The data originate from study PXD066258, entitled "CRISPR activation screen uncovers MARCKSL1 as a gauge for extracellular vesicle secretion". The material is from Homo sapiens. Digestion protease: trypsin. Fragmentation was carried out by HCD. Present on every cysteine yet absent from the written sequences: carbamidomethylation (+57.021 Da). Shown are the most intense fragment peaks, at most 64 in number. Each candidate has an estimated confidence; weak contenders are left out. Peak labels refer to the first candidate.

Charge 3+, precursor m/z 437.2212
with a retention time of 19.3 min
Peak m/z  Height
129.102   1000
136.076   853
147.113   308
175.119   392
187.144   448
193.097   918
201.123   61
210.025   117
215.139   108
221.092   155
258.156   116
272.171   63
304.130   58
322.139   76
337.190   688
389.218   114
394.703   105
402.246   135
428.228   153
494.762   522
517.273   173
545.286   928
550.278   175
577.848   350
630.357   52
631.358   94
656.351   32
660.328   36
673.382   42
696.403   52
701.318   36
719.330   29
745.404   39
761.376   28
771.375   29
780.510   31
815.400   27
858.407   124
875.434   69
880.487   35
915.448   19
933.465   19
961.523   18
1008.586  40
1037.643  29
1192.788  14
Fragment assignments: y1 (175.119); y4++ (258.156); y6++ (337.190); y7++ (394.703); y8 (875.434); y9++ (494.762); y10++ (545.286); b2 (221.092); b3 (322.139); y6-NH3 (656.351); y7-NH3 (771.375); y8-NH3 (858.407); b3-H2O (304.130); a2 (193.097); int TI-CO (187.144); int IS (201.123); int TI (215.139); immonium Y (136.076)
Peptide: GYTISDSAPSRR (high)
Formula: C54H88N18O20 | Share of listed intensity explained: 64% | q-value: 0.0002 | Species: Homo sapiens | Observed mass: 1308.642 Da